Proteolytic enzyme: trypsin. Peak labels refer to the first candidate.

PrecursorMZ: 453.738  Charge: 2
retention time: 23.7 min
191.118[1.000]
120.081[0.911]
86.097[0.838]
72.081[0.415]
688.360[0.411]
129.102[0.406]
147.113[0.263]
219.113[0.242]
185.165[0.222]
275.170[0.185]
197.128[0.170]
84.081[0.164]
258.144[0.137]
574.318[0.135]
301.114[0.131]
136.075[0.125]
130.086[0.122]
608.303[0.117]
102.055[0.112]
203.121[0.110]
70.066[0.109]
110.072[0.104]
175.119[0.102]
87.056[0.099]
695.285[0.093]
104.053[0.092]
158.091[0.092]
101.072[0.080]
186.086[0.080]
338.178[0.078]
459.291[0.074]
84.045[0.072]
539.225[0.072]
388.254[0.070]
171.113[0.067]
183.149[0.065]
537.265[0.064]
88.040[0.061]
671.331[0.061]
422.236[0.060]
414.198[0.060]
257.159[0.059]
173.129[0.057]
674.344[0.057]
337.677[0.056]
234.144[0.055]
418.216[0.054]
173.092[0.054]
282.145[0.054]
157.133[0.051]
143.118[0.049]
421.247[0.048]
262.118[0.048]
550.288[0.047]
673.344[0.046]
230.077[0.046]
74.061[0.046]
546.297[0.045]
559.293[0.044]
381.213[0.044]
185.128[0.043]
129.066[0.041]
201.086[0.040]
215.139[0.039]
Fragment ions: imm(Q-17) = 84.045; imm(K-17) = 84.081; imm(L/I) = 86.097; imm(N) = 87.056; imm(D) = 88.040; imm(Q) = 101.072; imm(F) = 120.081; y1-18 = 129.102; y1-17 = 130.086; y1 = 147.113; internal AI-28 = 157.133; internal AI = 185.128; a2 = 191.118; b2 = 219.113; internal ND = 230.077; y2-18 = 257.159; y2-17 = 258.144; internal FN = 262.118; y2 = 275.170; internal NDA = 301.114; y3 = 388.254; internal NDAI = 414.198; y7^2 = 418.216; y4 = 459.291; y5 = 574.318; y6-17 = 671.331; y6 = 688.360
First choice: AFNDAIQK (confidence 0.99)
PTMs: none; Elemental formula: C40H63N11O13; Explained intensity: 65%; Bonds covered: 7 of 7; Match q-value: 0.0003; Measured neutral mass: 905.461 Da; Residues whose order the peaks leave open: none